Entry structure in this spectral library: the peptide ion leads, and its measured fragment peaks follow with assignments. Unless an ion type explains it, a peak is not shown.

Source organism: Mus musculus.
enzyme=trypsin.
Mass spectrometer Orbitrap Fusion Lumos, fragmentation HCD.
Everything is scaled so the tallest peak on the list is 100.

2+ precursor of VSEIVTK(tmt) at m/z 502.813
159.113[6] "a2"|169.097[18] "b2-H2O"|
185.165[5] "int(IV-CO)"|187.108[8] "b2"|
189.087[3] "int(SE-CO)"|199.071[7] "int(SE-H2O)"|
201.123[1] "int(VT)"|213.160[2] "int(IV)"|
215.139[10] "int(EI-CO)"|217.082[16] "int(SE)"|
225.123[1] "int(EI-H2O)"|230.170[11] "whole tag"|
243.134[4] "int(EI)"|298.140[35] "b3-H2O"|
312.155[2] "int(SEI-H2O)"|316.150[13] "b3"|
330.166[9] "int(SEI)"|376.276[33] "y1"|
401.240[4] "a4"|429.235[4] "b4"|
459.313[2] "y2-H2O"|477.324[100] "y2"|
558.381[5] "y3-H2O"|576.392[93] "y3"|
671.466[1] "y4-H2O"|689.476[25] "y4"|
800.507[3] "y5-H2O"|818.518[6] "y5"|
887.540[2] "y6-H2O"|905.550[5] "y6"
Posterior probability: 0.99

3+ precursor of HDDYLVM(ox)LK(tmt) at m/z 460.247
136.076[15] "imm Y"|230.170[27] "whole tag"|
231.061[2] "int(DD)"|235.083[3] "b2-H2O"|
247.111[2] "int(VM(ox))"|251.103[2] "int(DY-CO)"|
253.093[34] "b2"|279.098[2] "int(DY)"|
350.110[26] "b3-H2O"|359.250[3] "y1-NH3"|
368.120[61] "b3"|376.276[100] "y1"|
394.125[9] "int(DDY)"|471.350[6] "y2-H2O"|
489.360[82] "y2"|503.189[44] "a4"|
507.209[3] "int(DDYL)"|513.173[7] "b4-H2O"|
531.184[92] "b4"|572.397[71] "y3-CH4SO"|
616.273[32] "a5"|626.257[5] "b5-H2O"|
636.395[18] "y3"|644.268[64] "b5"|
671.465[11] "y4-CH4SO"|715.341[6] "a6"|
725.326[2] "b6-H2O"|743.336[16] "b6"
Posterior probability: 0.99

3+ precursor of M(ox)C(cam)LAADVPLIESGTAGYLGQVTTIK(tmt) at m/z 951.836
136.076[19] "imm Y"|183.149[14] "int(PL-CO)"|
186.087[9] "int(GQ)"|211.144[21] "int(PL)"|
230.170[31] "whole tag"|243.134[8] "int(IE)"|
258.108[6] "int(AAD)"|299.171[5] "int(LGQ)"|
308.074[37] "b2"|324.228[10] "int(PLI)"|
345.159[6] "int(C(cam)LA)"|357.160[5] "b3-CH4SO"|
357.176[5] "int(AADV)"|376.276[100] "y1"|
421.158[41] "b3"|453.271[13] "int(PLIE)"|
489.360[36] "y2"|492.195[19] "b4"|
563.232[6] "b5"|590.408[37] "y3"|
660.248[7] "b6-H2O"|673.446[6] "y4-H2O"|
678.259[23] "b6"|691.455[94] "y4"|
749.333[5] "a7"|777.327[35] "b7"|
790.524[29] "y5"|918.581[12] "y6"|
958.584[7] "y7-NH3"|975.603[61] "y7"|
987.463[13] "b9"|1088.687[19] "y8"|
1251.751[4] "y9"|1252.759[5] "y9 13C"|
1308.772[15] "y10"|1309.774[16] "y10 13C"
Posterior probability: 0.99

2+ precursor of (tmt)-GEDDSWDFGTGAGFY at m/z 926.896
120.081[40] "imm F"|136.076[4] "imm Y"|
141.066[2] "int(GT-H2O)"|159.076[2] "int(GT)"|
159.092[5] "imm W"|177.102[13] "int(FG-CO)"|
182.081[6] "y1"|186.087[2] "int(GAG)"|
205.097[4] "int(FG)"|230.170[5] "whole tag"|
287.192[2] "b1"|302.114[2] "int(WD)"|
329.150[6] "y2"|416.235[4] "b2"|
531.262[13] "b3"|646.289[35] "b4"|
705.326[4] "a5"|715.310[8] "b5-H2O"|
733.321[30] "b5"|891.405[14] "a6"|
901.389[4] "b6-H2O"|919.400[12] "b6"|
1016.416[7] "b7-H2O"|1034.427[100] "b7"|
1153.500[6] "a8"|1181.495[12] "b8"|
1238.517[9] "b9"|1311.570[3] "a10"|
1321.554[3] "b10-H2O"|1339.564[2] "b10"|
1378.574[2] "b11-H2O"|1396.586[5] "b11"|
1439.629[2] "a12"|1467.622[2] "b12"
Posterior probability: 0.99

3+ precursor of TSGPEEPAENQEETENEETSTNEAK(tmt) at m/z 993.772
155.081[7] "int(GP)"|169.097[7] "int(PA)"|
171.076[7] "b2-H2O"|199.107[7] "int(PE-CO)"|
213.087[11] "int(ET-H2O)"|216.098[9] "int(TN)"|
226.082[15] "int(EN-H2O)"|227.102[25] "int(PE)"|
230.170[31] "whole tag"|231.097[12] "int(ET)"|
241.082[12] "int(EE-H2O)"|243.108[8] "int(NQ)"|
244.092[19] "int(EN)"|259.092[12] "int(EE)"|
284.124[16] "int(GPE)"|298.140[10] "int(EPA)"|
355.125[11] "int(ENE-H2O)"|356.145[30] "int(PEE)"|
371.156[6] "int(SGPE)"|372.152[8] "int(ENQ)"|
373.136[11] "int(ENE)"|376.276[67] "y1"|
412.183[10] "int(PAEN)"|413.166[12] "int(GPEE)"|
447.313[100] "y2"|454.193[9] "b5-H2O"|
474.183[7] "int(ETEN)"|540.241[16] "int(PAENQ)"|
558.344[13] "y3-H2O"|576.356[43] "y3"|
583.236[19] "b6-H2O"|601.247[16] "b6"|
669.284[15] "int(PAENQE)"|673.373[11] "y4-NH3"|
690.399[53] "y4"|774.420[6] "y5-NH3"|
791.446[39] "y5"|878.478[52] "y6"|
898.378[7] "b9"|962.506[8] "y7-NH3"|
979.526[45] "y7"|1090.558[9] "y8-H2O"|
1108.568[23] "y8"|1237.612[9] "y9"|
1334.635[6] "y10-NH3"|1351.656[9] "y10"|
1352.659[9] "y10 13C"
Posterior probability: 0.99